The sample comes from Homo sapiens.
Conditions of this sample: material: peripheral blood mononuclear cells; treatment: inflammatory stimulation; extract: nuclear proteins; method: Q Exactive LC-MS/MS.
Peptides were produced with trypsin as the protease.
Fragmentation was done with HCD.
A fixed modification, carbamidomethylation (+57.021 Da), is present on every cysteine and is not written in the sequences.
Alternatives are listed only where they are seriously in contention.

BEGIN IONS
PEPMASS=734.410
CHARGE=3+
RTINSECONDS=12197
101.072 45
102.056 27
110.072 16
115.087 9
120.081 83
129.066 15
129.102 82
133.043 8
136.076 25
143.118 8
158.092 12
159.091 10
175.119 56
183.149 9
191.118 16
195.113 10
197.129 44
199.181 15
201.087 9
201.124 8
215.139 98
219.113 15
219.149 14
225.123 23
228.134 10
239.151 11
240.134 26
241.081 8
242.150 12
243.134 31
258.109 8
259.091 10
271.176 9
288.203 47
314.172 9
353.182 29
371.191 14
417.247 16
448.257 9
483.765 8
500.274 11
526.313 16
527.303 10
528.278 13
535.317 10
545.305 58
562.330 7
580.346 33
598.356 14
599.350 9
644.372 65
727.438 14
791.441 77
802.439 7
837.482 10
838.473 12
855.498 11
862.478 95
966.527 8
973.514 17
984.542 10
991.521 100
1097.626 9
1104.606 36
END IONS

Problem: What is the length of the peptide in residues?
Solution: 18 residues long.

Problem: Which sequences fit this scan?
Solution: ELQKVKEEIIEAFVQELR (confident, 99%)

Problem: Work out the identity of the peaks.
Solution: 101.072 [Imm-Q], 102.056 [a1], 120.081 [Imm-F], 158.092 [y1-NH3], 175.119 [y1], 191.118 [internal AF-CO], 201.087 [internal EA], 215.139 [a2], 219.113 [internal AF], 225.123 [b2-H2O], 228.134 [internal VQ], 241.081 [internal EE-H2O], 242.150 [internal LQ], 243.134 [b2], 258.109 [internal QE], 259.091 [internal EE], 271.176 [y2-NH3], 288.203 [y2], 314.172 [internal IEA], 353.182 [b3-H2O], 371.191 [b3], 417.247 [y3], 483.765 [b8-H2O^2+], 500.274 [internal KEEI], 528.278 [y4-NH3], 545.305 [y4], 580.346 [b5-H2O], 598.356 [b5], 644.372 [y5], 791.441 [y6], 802.439 [y13^2+], 837.482 [b7-H2O], 838.473 [b7-NH3], 855.498 [b7], 862.478 [y7], 966.527 [b8-H2O], 973.514 [y8-H2O], 984.542 [b8], 991.521 [y8], 1097.626 [b9], 1104.606 [y9]

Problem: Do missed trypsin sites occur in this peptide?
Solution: Yes, 2; the enzyme did not cut after K4 and K6.